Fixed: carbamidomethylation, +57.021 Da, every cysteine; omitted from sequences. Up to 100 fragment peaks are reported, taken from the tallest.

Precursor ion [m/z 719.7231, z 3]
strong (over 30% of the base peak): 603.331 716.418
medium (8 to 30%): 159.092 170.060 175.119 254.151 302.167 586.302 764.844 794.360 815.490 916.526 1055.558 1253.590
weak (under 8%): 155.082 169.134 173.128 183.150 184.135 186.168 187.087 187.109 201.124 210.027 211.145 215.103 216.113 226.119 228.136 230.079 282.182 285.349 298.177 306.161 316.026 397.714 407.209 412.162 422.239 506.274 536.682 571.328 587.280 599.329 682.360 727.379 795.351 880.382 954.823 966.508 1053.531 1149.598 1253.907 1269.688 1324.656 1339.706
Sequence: ASLPLAM[Oxidation]GIGAGWTVIPVTMR (90%)
Modifications: oxidation on M7; Monoisotopic mass: 2156.1486 Da; Precursor error: -0.5 ppm; Backbone bonds with an ion: 9 of 20; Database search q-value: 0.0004; Measured neutral mass: 2156.147 Da; Stretches of unproven order: A1-G12
Explained peaks: 175.119 y1, 306.161 y2, 407.209 y3, 506.274 y4, 603.331 y5, 302.167 y5++, 716.418 y6, 815.490 y7, 916.526 y8, 1055.558 b12, 586.302 y5-NH3, 1269.688 y12-H2O, 254.151 b3-H2O, 682.360 b7-H2O, 1324.656 b14-H2O, 173.128 int SL-CO, 183.150 int LP-CO, 201.124 int SL, 211.145 int LP, 228.136 int GIG, 282.182 int PLA, 298.177 int SLP, 159.092 imm. W

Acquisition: The sample analysed here came from Fusarium graminearum. Conditions of this sample: extract: stress granule-enriched fraction. The digesting enzyme was trypsin. These spectra were measured on Q Exactive.